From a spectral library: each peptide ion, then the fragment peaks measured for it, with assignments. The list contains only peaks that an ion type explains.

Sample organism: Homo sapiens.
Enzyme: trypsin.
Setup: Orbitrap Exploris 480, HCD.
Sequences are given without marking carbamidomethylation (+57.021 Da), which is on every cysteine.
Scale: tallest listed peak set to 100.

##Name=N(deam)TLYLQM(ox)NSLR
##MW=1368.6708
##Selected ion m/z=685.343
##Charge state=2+
1) 136.0758|80 = Imm-Y
2) 175.1194|15 = y1
3) 189.0871|21 = a2
4) 199.0714|26 = b2-18
5) 217.0823|36 = b2
6) 288.2036|12 = y2
7) 312.1557|86 = b3-18
8) 330.1665|66 = b3
9) 382.6897|13 = y6^2+
10) 390.2362|11 = internal-LYL
11) 439.2322|17 = y7^2+
12) 489.2783|20 = y4
13) 493.2304|24 = b4
14) 520.7645|16 = y8^2+
15) 636.3155|25 = y5
16) 700.3739|50 = y6-64
17) 764.3712|100 = y6
18) 813.4592|37 = y7-64
19) 877.4560|97 = y7
20) 976.5245|28 = y8-64
21) 1040.5205|70 = y8
END
Probability: 99%